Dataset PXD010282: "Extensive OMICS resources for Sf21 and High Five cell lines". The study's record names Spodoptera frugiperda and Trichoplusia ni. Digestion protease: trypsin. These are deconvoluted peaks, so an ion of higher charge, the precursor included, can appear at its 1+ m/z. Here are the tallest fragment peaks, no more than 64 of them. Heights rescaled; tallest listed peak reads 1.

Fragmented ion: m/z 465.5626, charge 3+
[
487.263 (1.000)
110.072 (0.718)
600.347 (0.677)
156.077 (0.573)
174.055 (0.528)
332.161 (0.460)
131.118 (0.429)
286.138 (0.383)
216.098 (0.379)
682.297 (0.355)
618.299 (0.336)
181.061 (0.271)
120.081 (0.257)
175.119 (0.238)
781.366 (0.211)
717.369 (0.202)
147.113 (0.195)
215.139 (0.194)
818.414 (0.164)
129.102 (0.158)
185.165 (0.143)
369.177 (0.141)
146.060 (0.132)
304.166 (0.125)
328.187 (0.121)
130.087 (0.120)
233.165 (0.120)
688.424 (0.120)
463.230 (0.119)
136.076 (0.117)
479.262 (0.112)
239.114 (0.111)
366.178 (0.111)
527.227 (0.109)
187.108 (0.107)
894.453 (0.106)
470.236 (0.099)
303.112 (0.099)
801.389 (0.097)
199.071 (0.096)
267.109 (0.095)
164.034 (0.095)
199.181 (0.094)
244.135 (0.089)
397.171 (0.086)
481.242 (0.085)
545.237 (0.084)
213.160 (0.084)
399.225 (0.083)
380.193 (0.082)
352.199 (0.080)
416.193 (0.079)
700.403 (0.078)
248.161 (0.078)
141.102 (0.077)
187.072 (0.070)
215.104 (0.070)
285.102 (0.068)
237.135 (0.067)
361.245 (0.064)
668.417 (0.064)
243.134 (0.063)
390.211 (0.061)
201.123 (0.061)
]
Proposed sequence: SQADVIVHEIM[Oxidation]H
Confidence: secure, 99%
Mods: oxidation on M11
Molecular formula: C59H95N17O20S
Calculated monoisotopic mass: 1393.6660 Da
Intensity explained: 39%
Bond coverage: 8 of 11
Protein: Leukotriene A-4 hydrolase isoform X1 (LOC118266432, A0A9R0EHW0)
Order taken from the database: S1-Q2, A3-V5
Matched peaks:
[
487.263 (1.000) = none
110.072 (0.718) = immonium H
600.347 (0.677) = none
156.077 (0.573) = y1
174.055 (0.528) = none
332.161 (0.460) = none
131.118 (0.429) = none
286.138 (0.383) = internal-ADV
216.098 (0.379) = b2
682.297 (0.355) = y5
618.299 (0.336) = y5-CH4SO
181.061 (0.271) = none
120.081 (0.257) = none
175.119 (0.238) = none
781.366 (0.211) = y6
717.369 (0.202) = y6-CH4SO
147.113 (0.195) = none
215.139 (0.194) = none
818.414 (0.164) = none
129.102 (0.158) = none
185.165 (0.143) = none
369.177 (0.141) = none
146.060 (0.132) = none
304.166 (0.125) = none
328.187 (0.121) = internal-DVI
130.087 (0.120) = none
233.165 (0.120) = none
688.424 (0.120) = none
463.230 (0.119) = none
136.076 (0.117) = none
479.262 (0.112) = internal-IVHE
239.114 (0.111) = y2-CH4SO
366.178 (0.111) = internal-VHE
527.227 (0.109) = y4-H2O
187.108 (0.107) = none
894.453 (0.106) = y7
470.236 (0.099) = none
303.112 (0.099) = y2
801.389 (0.097) = none
199.071 (0.096) = b2-NH3
267.109 (0.095) = none
164.034 (0.095) = none
199.181 (0.094) = none
244.135 (0.089) = none
397.171 (0.086) = none
481.242 (0.085) = b9-H2O++
545.237 (0.084) = y4
213.160 (0.084) = none
399.225 (0.083) = internal-ADVI
380.193 (0.082) = internal-HEI
352.199 (0.080) = y3-CH4SO
416.193 (0.079) = y3
700.403 (0.078) = none
248.161 (0.078) = none
141.102 (0.077) = none
187.072 (0.070) = none
215.104 (0.070) = none
285.102 (0.068) = y2-H2O
237.135 (0.067) = none
361.245 (0.064) = none
668.417 (0.064) = none
243.134 (0.063) = none
390.211 (0.061) = none
201.123 (0.061) = none
]